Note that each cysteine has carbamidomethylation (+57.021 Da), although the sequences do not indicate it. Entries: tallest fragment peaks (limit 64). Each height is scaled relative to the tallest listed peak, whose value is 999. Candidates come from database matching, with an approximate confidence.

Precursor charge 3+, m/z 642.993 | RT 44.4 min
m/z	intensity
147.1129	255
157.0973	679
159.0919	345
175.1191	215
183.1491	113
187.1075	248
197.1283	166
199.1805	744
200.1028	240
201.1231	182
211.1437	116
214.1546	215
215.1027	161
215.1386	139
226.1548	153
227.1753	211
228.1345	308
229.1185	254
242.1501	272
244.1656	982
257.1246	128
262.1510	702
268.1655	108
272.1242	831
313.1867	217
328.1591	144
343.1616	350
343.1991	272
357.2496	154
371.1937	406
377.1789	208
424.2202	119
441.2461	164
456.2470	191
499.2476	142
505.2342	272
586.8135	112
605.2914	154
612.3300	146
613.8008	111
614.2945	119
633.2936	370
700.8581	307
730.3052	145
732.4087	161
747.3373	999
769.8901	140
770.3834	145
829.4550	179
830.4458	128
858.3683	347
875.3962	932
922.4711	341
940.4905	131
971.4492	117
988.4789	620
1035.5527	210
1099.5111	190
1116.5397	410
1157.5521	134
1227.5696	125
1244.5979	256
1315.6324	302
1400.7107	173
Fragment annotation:
y1	175.1191
y2	262.1510
y3	377.1789
y4	505.2342
y5	633.2936
y6	747.3373
y7	875.3962
y8	988.4789
y9	1116.5397
y10	1244.5979
y11	1315.6324
b1	157.0973
b2	272.1242
b3	371.1937
b4	499.2476
b5	612.3300
y6-NH3	730.3052
y7-NH3	858.3683
y8-NH3	971.4492
y9-NH3	1099.5111
y10-NH3	1227.5696
y10-H2O^2	613.8008
y10-NH3^2	614.2945
y13-H2O^2	769.8901
y13-NH3^2	770.3834
b8-NH3	922.4711
b9-NH3	1035.5527
a3	343.1991
DV-CO internal	187.1075
AQ internal	200.1028
QL-CO internal	214.1546
DV internal	215.1027
VQ internal	228.1345
QL internal	242.1501
QQ internal	257.1246
QLA internal	313.1867
AQQ internal	328.1591
DVQ internal	343.1616
QLAQ internal	441.2461
DVQL internal	456.2470
Proposed sequence: [Carbamyl]-IDVQLAQQLQNQQDSR - 80%

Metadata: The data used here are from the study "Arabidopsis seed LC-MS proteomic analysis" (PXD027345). The sample was obtained from Arabidopsis thaliana. The study follows total protein levels in Arabidopsis seeds at five physiological stages of germination: dry seed and 6, 26, 48 and 72 hours after imbibition, each in three biological replicates. The proteome was compared with total and polysome-associated mRNA from the same extracts to test whether changes in polysome association precede changes in protein abundance. Sample details: strain: Columbia-0; material: germinating seeds; genotype: wild type; extract: total protein, chloroform/methanol precipitation, tryptic digest. Proteins were proteolysed with trypsin. Spectra were acquired by HCD fragmentation; the instrument was Q Exactive HF.